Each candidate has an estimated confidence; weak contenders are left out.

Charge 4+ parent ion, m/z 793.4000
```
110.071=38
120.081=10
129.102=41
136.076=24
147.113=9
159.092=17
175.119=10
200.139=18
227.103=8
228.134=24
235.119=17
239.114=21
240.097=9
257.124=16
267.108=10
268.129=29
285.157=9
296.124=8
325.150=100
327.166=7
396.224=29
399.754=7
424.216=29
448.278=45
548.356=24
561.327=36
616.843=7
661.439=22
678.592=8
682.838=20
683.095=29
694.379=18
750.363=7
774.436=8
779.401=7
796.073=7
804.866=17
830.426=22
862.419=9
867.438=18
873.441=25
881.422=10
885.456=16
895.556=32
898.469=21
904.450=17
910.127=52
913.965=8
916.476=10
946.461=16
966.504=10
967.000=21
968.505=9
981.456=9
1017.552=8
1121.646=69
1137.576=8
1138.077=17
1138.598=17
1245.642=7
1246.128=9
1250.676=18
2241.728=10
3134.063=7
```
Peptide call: [Acetyl]-NLGVQQSQGWVHYMIHEPEPHILLFR
ID confidence: 90%
Other candidates: nothing close
Calculated mass: 3169.5920 Da | From protein: Cyclin-dependent kinases regulatory subunit 1 (CKS1B, P61024) | Location: 45-70 | Observed mass: 3169.571 Da | Order not shown by the fragments: N1-G3, V4-Q6, S7-Q8, G9-V11, H12-I15, P18-E19, L23-F25
Identified fragments: 110.071 (imm. H) | 120.081 (imm. F) | 136.076 (imm. Y) | 159.092 (imm. W) | 175.119 (y1) | 285.157 (int GVQ) | 327.166 (b3) | 399.754 (y6(2+)) | 448.278 (y7(2+)) | 548.356 (y4) | 561.327 (y9(2+)) | 616.843 (y10-H2O(2+)) | 661.439 (y5) | 694.379 (y11(2+)) | 830.426 (y20(3+)) | 895.556 (y7) | 966.504 (y15(2+)) | 967.000 (y15(2+) isotope) | 1121.646 (y9) | 1137.576 (y18(2+)) | 1138.077 (y18(2+) isotope) | 1250.676 (y10)

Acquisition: Material from Homo sapiens was analysed. Proteins were cut into peptides with trypsin. Fragmentation: HCD.